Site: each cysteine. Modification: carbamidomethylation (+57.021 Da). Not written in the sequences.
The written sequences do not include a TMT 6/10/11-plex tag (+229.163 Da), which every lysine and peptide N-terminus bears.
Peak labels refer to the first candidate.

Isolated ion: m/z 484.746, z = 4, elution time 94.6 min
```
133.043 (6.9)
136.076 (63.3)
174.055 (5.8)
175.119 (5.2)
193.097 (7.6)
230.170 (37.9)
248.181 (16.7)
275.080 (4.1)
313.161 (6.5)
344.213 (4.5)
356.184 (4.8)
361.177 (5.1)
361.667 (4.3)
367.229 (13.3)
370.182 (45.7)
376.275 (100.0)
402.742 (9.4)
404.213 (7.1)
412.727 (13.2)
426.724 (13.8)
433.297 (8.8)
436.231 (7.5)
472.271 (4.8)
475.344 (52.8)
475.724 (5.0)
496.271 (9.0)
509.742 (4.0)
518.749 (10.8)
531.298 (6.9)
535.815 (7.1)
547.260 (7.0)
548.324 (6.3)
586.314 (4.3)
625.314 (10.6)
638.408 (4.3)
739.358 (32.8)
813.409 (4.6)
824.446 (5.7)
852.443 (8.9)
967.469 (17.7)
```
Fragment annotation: 133.04 immonium C(cam) | 136.08 immonium Y | 230.17 cleaved tag | 275.08 int(CGG) | 313.16 b(3)++ | 361.18 b(4)-H2O++ | 361.67 b(4)-NH3++ | 367.23 b(1) | 370.18 b(4)++ | 376.28 y(1) | 426.72 b(5)++ | 475.34 y(2) | 475.72 b(6)-NH3++ | 496.27 b(2) | 625.31 b(3) | 638.41 y(3) | 739.36 b(4) | 824.45 a(5) | 852.44 b(5) | 967.47 b(6)
Leading candidate: HEQ[+0.9840]NIDCGGGYVK
Confidence: 0.95
Mods: deamidation on Q3 | Bond coverage: 9 of 12 | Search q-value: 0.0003 | Protein match: Calreticulin (CALR, P27797) | Location: 99-111 | Species: Homo sapiens

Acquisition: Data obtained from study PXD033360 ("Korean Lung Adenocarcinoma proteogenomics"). Taxon: Homo sapiens. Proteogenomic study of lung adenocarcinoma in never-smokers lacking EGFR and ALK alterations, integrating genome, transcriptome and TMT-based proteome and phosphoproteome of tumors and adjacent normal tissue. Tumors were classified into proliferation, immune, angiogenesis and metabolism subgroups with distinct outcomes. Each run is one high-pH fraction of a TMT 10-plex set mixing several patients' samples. Experimental condition: material: lung tissue; clinical group: never-smoker lung adenocarcinoma without EGFR or ALK alteration; extract: tryptic peptides, high-pH reversed-phase fraction, global proteome; fraction: 10. Peptides were produced with trypsin as the protease. Data were collected with HCD fragmentation on Q Exactive.